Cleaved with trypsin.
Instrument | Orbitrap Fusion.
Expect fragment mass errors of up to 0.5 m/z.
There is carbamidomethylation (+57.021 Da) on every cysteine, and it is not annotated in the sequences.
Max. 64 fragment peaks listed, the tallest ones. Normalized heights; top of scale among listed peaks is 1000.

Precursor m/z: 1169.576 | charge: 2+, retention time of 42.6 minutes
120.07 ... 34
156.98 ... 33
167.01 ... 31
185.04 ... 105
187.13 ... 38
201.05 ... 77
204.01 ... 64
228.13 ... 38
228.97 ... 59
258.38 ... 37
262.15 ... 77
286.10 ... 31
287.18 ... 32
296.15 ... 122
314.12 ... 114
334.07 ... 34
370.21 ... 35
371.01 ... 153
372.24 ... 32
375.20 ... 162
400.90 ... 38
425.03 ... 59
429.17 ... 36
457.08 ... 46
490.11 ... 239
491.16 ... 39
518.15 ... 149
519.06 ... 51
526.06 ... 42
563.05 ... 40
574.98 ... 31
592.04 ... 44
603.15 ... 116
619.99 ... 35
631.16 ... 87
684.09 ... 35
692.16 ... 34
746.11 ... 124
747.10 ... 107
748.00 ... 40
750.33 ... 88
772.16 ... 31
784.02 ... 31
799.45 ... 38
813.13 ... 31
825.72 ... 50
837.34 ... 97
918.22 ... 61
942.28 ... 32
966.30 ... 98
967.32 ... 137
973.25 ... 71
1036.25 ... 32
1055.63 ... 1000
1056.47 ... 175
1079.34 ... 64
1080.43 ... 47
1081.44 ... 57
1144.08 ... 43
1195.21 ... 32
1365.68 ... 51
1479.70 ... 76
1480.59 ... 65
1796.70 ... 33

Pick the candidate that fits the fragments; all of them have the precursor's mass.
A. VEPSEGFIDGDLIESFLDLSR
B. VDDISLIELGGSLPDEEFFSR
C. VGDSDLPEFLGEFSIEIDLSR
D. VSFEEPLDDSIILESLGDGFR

A

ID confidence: very high
Fragment matches: 120.07 [imm F] | 156.98 [y1-H2O] | 201.05 [a2] | 228.97 [b2] | 262.15 [y2] | 375.20 [y3] | 490.11 [y4] | 491.16 [y4 iso1] | 603.15 [y5] | 746.11 [b7] | 750.33 [y6] | 837.34 [y7] | 966.30 [y8] | 1055.63 [y19 2+] | 1079.34 [y9] | 1080.43 [y9 iso1] | 1479.70 [y13] | 1480.59 [y13 iso1] | 1796.70 [y16]